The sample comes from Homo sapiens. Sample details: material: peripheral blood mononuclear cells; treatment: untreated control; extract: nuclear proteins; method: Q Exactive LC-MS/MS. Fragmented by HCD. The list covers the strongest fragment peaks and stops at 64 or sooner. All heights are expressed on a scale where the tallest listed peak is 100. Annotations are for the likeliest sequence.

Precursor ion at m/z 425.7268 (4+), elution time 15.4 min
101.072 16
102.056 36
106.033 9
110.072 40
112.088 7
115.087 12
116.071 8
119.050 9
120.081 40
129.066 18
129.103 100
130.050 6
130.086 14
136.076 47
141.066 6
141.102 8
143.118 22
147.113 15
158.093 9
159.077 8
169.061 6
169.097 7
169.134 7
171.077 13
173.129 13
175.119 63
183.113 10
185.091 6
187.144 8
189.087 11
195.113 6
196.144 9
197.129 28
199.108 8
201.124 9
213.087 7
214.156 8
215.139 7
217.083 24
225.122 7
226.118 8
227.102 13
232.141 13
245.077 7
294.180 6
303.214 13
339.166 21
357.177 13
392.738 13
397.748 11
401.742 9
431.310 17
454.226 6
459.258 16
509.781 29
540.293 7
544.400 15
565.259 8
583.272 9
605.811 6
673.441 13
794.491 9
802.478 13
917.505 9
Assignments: 101.072 is a1, 102.056 is imm. E, 112.088 is imm. R-NH3, 158.093 is y1-NH3, 175.119 is y1, 214.156 is a2, 225.122 is b2-NH3, 303.214 is y2, 339.166 is b3-H2O, 357.177 is b3, 392.738 is y6-H2O(2+), 401.742 is y6(2+), 431.310 is y3, 454.226 is b4, 459.258 is y7(2+), 509.781 is y8(2+), 565.259 is b5-H2O, 583.272 is b5, 673.441 is y5, 802.478 is y6, 917.505 is y7
Proposed sequence: QIDPEVTDEEIKKR (prob. 99%)